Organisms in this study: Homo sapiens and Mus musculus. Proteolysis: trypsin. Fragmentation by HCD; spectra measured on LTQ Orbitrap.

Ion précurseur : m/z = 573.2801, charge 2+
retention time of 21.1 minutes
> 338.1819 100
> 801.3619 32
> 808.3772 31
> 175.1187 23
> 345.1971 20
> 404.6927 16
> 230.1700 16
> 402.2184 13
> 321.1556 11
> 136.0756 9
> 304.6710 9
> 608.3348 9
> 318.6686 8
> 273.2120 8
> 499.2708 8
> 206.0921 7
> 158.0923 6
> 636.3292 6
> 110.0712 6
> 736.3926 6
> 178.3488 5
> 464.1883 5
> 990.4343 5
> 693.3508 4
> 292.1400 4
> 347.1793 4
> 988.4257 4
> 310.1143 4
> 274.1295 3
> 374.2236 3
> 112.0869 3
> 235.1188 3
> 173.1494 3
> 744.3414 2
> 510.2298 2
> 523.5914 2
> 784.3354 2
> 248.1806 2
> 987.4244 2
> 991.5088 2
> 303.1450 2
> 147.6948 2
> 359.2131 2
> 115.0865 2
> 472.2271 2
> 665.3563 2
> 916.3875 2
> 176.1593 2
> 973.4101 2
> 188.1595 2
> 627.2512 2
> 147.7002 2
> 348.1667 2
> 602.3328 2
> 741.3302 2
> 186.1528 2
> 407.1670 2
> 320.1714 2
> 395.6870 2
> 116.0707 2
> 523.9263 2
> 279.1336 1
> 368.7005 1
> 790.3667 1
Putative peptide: [+229.1629]-DGPHGDYR (firm)
PTMs: a TMT 6/10/11-plex tag on the N-terminus | Formula: C46[13C]4H73N14[15N]O16 | Calculated mass: 1144.5464 Da | Mass error: -0.7 ppm | Order taken from the database: none
Assigned peaks:
* 175.1187 = y1
* 338.1819 = y2
* 510.2298 = y4
* 744.3414 = y6
* 801.3619 = y7
* 345.1971 = b1
* 402.2184 = b2
* 499.2708 = b3
* 636.3292 = b4
* 318.6686 = b4^2
* 693.3508 = b5
* 347.1793 = b5^2
* 808.3772 = b6
* 404.6927 = b6^2
* 158.0923 = y1-NH3
* 320.1714 = y2-H2O
* 321.1556 = y2-NH3
* 784.3354 = y7-NH3
* 790.3667 = b6-H2O
* 395.6870 = b6-H2O^2
* 374.2236 = a2
* 608.3348 = a4
* 665.3563 = a5
* 235.1188 = internal PH
* 292.1400 = internal GPH
* 310.1143 = internal HGD
* 407.1670 = internal PHGD
* 110.0712 = immonium H
* 112.0869 = immonium R-NH3
* 136.0756 = immonium Y
* 230.1700 = whole tag